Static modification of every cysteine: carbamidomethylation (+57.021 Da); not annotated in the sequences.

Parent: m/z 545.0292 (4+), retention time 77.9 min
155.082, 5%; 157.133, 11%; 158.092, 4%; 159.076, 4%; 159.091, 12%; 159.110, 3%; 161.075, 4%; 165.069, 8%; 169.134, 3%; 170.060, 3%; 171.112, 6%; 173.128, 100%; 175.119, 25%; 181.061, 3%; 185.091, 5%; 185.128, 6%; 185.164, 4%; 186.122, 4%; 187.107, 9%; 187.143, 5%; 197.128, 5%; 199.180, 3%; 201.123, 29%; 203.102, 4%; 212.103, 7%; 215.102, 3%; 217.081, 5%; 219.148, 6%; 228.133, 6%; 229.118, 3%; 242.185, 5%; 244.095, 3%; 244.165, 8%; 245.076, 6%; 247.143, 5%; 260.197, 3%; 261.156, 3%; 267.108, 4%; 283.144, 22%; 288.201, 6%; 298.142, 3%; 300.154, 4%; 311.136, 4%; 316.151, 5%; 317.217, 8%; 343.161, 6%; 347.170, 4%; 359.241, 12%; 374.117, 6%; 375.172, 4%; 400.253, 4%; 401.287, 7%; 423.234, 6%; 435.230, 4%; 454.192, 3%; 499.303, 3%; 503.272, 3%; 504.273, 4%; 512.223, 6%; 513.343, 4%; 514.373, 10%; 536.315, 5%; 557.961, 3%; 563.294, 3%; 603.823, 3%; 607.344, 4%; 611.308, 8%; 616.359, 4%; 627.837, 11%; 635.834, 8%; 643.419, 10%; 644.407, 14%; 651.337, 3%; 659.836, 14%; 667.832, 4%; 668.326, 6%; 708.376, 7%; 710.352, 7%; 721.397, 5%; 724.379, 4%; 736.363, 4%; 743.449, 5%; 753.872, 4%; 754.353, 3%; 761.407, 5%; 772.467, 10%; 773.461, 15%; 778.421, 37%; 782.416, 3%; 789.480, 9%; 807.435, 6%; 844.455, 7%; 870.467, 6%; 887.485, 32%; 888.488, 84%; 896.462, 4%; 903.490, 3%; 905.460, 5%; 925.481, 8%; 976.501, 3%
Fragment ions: 159.11 (y3²⁺) | 212.10 (b2-CH4SO) | 242.19 (y2-H2O) | 260.20 (y2) | 317.22 (y3) | 563.29 (y15³⁺) | 611.31 (y11²⁺) | 627.84 (y12-CH4SO²⁺) | 659.84 (y12²⁺) | 708.38 (y6) | 743.45 (y7-CH4SO) | 807.44 (y7) | 844.46 (y15²⁺)
Proposed sequence: M[Oxidation]QDVQLKPGGYHVM[Oxidation]LMGLK
P(correct): 0.60
Competing matches: M[Oxidation]QDVQLKPGGYHVMLM[Oxidation]GLK - 0.30
Same sequence; the site is what is uncertain.
Measured neutral mass: 2176.088 Da
Apparently also in the isolation window: SLDEEIILR, 2+, precursor 544.30. Ions: 175.12 (y1) | 201.12 (b2) | 288.20 (y2) | 316.15 (b3) | 401.29 (y3) | 514.37 (y4) | 887.49 (y7)

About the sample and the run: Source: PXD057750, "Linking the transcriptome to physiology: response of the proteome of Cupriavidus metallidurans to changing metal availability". Species sampled: Cupriavidus metallidurans CH34. The sample: medium: Tris-buffered mineral salt medium with sodium gluconate. The protease used was trypsin. Acquisition: HCD on Orbitrap Exploris 480.